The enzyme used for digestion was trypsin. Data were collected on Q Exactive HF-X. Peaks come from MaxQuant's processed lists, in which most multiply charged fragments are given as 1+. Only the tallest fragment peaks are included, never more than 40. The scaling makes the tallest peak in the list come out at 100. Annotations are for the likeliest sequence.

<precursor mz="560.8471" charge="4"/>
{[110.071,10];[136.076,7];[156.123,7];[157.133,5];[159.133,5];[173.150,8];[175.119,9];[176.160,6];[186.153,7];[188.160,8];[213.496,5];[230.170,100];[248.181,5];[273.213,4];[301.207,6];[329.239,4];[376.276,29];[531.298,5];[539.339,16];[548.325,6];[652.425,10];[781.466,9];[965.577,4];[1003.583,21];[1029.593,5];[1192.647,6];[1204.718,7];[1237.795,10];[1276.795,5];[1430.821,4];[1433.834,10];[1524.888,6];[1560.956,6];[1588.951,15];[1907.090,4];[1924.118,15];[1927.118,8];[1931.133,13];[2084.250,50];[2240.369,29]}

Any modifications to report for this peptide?
Yes; a TMT 6/10/11-plex tag on the N-terminus, a TMT 6/10/11-plex tag on K4, a TMT 6/10/11-plex tag on K6 and a TMT 6/10/11-plex tag on K11.

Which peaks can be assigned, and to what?
376.276 [y1 +K(+229.16)]; 539.339 [y2 +Y]; 652.425 [y3 +I]; 781.466 [y4 +E]; 1237.795 [y6 +K(+229.16)V]; 301.207 [b1 +(+229.16)-A]; 531.298 [b3 +TE]; 1003.583 [b5 +K(+229.16)D]; 1588.951 [b8 +K(+229.16)VE]; 273.213 [a1]; 1560.956 [a8]; 2240.369 [parent]; 136.076 [Imm-Y]; 230.170 [whole tag]

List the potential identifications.
(+229.16)-ATEK(+229.16)DK(+229.16)VEIYK(+229.16), probability 99%

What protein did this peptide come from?
Exosome complex component CSL4 (EXOSC1, Q9Y3B2), residues 110 to 120.

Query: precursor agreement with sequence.
The error is -0.3 ppm, given a calculated m/z of 560.8473.

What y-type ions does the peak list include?
y1, y2, y3, y4 and y6.

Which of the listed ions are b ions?
b1, b3, b5 and b8.